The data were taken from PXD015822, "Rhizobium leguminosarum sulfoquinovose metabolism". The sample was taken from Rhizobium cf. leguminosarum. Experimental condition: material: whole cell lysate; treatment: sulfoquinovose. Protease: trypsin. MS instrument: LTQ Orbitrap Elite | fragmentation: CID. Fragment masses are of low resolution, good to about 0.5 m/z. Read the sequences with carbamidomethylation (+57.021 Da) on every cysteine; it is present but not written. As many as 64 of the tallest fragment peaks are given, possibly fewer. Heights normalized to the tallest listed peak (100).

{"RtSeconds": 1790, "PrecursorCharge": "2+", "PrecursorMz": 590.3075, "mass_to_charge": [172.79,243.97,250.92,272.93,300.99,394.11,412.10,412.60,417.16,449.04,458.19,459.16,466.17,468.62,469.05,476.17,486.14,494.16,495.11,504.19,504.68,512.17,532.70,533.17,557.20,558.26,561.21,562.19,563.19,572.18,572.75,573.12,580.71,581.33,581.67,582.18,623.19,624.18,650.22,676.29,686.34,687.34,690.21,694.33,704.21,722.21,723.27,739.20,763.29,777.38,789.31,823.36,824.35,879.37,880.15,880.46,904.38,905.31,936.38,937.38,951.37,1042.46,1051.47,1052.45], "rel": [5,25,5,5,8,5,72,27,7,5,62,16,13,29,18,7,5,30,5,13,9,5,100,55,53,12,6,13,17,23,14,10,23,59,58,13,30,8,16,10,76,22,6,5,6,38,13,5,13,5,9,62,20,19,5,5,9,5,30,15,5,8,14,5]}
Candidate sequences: {"DGALHEVPSVR": 0.99}
Molecular formula: C50H82N16O17 | Calculated mass: 1178.6044 Da | Explained intensity: 63% | Bonds covered: 7 of 10 | Neutral mass: 1178.600 Da
Marked peaks: 458.19 [y4] | 557.20 [y5] | 686.34 [y6] | 823.36 [y7] | 412.10 [y7^2] | 936.38 [y8] | 468.62 [y8^2] | 504.19 [y9^2] | 532.70 [y10^2] | 243.97 [b3] | 494.16 [b5] | 623.19 [b6] | 722.21 [b7] | 476.17 [b5-18] | 704.21 [b7-18] | 466.17 [a5] | 694.33 [a7] | 581.33 [precursor-18^2] | 459.16 [y4 13C] | 495.11 [b5 13C] | 558.26 [y5 13C] | 624.18 [b6 13C] | 687.34 [y6 13C] | 723.27 [b7 13C] | 824.35 [y7 13C] | 937.38 [y8 13C]